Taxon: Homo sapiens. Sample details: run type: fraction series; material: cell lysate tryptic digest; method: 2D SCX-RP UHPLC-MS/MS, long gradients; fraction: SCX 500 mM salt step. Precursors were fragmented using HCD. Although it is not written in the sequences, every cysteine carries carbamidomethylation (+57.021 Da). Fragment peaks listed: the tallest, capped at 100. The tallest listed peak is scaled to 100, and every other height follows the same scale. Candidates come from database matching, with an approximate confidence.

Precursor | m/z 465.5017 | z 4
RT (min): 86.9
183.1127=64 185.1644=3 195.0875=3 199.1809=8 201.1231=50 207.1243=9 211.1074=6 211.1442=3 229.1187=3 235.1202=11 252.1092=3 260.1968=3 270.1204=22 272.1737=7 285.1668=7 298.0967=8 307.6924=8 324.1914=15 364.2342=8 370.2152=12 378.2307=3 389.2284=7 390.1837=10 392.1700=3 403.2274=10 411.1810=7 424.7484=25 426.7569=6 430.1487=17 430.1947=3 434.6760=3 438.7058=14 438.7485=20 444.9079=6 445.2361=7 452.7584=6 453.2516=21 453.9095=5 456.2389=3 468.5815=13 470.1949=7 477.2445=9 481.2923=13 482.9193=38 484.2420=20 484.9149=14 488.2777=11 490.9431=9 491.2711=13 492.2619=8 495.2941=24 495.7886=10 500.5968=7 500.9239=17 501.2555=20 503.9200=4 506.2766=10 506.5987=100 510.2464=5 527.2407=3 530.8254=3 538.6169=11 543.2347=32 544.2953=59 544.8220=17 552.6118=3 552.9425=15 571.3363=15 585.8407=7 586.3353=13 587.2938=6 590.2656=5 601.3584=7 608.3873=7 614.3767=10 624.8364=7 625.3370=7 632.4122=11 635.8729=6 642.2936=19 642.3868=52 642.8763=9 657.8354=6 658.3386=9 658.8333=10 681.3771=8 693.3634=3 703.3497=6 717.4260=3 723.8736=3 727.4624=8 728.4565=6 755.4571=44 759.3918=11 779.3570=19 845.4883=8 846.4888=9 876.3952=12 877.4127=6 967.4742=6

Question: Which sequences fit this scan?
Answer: EVLAGRPLFPHVLCHN [99%]

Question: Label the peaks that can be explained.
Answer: 506.60: y13^3+ | 544.30: y14^3+ | 201.12: a2 | 482.92: y12^3+ | 543.23: y4 | 270.12: y2 | 779.36: y6 | 642.29: y5 | 430.15: y3 | 324.19: b3-18 | 438.71: y7^2+ | 759.39: y13^2+ | 390.18: y6^2+ | 411.18: internal-LCH | 285.17: internal-AGR | 211.11: b2-18 | 510.25: internal-HVLC | 430.19: y7-17^2+ | 229.12: b2 | 252.11: y2-18 | 723.87: y12^2+

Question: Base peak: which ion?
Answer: The peak at m/z 506.5987 belongs to y13^3+, i.e. the last 13 residues (AGRPLFPHVLCHN), charge 3+.

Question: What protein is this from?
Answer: Heterogeneous nuclear ribonucleoprotein U (HNRNPU, Q00839), residues 437 to 452.